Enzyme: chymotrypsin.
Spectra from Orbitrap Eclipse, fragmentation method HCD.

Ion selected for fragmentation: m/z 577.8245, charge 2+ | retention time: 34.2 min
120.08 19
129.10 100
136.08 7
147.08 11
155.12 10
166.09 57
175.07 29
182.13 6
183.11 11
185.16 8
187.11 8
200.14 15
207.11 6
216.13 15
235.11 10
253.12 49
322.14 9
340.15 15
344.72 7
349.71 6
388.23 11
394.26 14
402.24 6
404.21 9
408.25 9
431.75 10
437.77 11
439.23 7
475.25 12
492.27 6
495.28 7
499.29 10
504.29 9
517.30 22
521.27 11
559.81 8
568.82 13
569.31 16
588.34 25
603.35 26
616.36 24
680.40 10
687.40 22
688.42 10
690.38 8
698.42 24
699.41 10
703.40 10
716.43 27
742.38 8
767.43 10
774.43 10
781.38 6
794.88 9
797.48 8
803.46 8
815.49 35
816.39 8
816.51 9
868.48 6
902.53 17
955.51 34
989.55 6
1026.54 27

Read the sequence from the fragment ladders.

The precursor's neutral mass is 1153.634 Da, given m/z 577.8245 and charge 2+.

y ladder, read from the C-terminal end, beginning with water plus a proton (19.018):
y1 166.09: +147.07 = F
y2 253.12: +87.03 = S
y3 340.15: +87.03 = S
y4 439.23: +99.08 = V
y6 680.40: +241.17 = a gap consistent with K + L/I
y7 767.43: +87.03 = S
y8 868.48: +101.05 = T
y9 955.51: +87.03 = S
y10 1026.54: +71.03 = A
Last y ion to whole peptide (MH+): 128.10 = K

b-ion ladder, read starting at the N-terminus, from a single proton (1.007):
b2 200.14: +199.13 = a gap consistent with A + K
b ion 475.25: +275.11 = a gap consistent with F + Q, or M(+15.99) + Q
b ion 603.35: +128.10 = K
b ion 716.43: +113.08 = L/I
b ion 815.49: +99.06 = V
b ion 902.53: +87.04 = S
b ion 989.55: +87.02 = S
Going from the last b ion to the whole peptide (MH+ minus water): 147.08 = F

The match is KASTSKIVSSF (calculated mass 1153.634 Da). Telling L from I takes more than these masses.

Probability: 99%
Peak assignments:
F immonium: 120.08
int SS-CO: 147.08
y1: 166.09
int SS: 175.07
b2-H2O: 182.13
b2-NH3: 183.11
int VS: 187.11
b2: 200.14
int SK: 216.13
y2-H2O: 235.11
y2: 253.12
y3-H2O: 322.14
y3: 340.15
b7-H2O^2: 349.71
int STSK: 404.21
b8^2: 408.25
y4: 439.23
b5: 475.25
b10^2: 495.28
prec-H2O^2: 568.82
prec-NH3^2: 569.31
b6: 603.35
y6: 680.40
b7-H2O: 698.42
b7-NH3: 699.41
b7: 716.43
y7: 767.43
b8-H2O: 797.48
b8: 815.49
y8: 868.48
b9: 902.53
y9: 955.51
b10: 989.55
y10: 1026.54